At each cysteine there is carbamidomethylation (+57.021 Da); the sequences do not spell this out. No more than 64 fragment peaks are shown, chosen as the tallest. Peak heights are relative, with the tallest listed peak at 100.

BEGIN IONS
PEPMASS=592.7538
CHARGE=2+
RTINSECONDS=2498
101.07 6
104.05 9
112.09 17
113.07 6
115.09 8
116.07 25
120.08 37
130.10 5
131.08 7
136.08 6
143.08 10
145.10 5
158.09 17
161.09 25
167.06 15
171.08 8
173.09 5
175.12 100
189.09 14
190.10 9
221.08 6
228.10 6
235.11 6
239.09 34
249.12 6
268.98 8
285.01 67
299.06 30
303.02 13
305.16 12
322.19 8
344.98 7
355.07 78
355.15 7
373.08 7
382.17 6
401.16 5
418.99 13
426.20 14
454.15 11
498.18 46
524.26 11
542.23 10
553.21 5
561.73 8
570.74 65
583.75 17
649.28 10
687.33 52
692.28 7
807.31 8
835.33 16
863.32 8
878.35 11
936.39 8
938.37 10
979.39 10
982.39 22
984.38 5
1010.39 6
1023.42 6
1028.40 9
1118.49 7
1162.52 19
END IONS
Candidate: TSTADYAMFR, carrying a sodium ion in place of a proton (+21.982 Da) at an undetermined site
Reliability: strong, 90%
Neutral mass: 1183.493 Da
Ions assigned:
immonium M 104.05
immonium R-NH3 112.09
immonium F 120.08
immonium Y 136.08
y1-NH3 158.09
a2 161.09
b2-H2O 171.08
y1 175.12
b2 189.09
y2-NH3 305.16
y2 322.19
b5 498.18
y4 524.26
y9++ 542.23
precursor-H2O++ 583.75
y5 687.33
y6-NH3 807.31
a8 835.33
b8 863.32
y7-NH3 878.35
y8-NH3 979.39
a9 982.39
b9 1010.39

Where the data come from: Biological source: Mus musculus. Experimental condition: strain: CD1; material: plasma; extract: heparin-bound fraction; health: normal pancreas. Protease for the digest: trypsin. For these measurements the instrument was Q Exactive.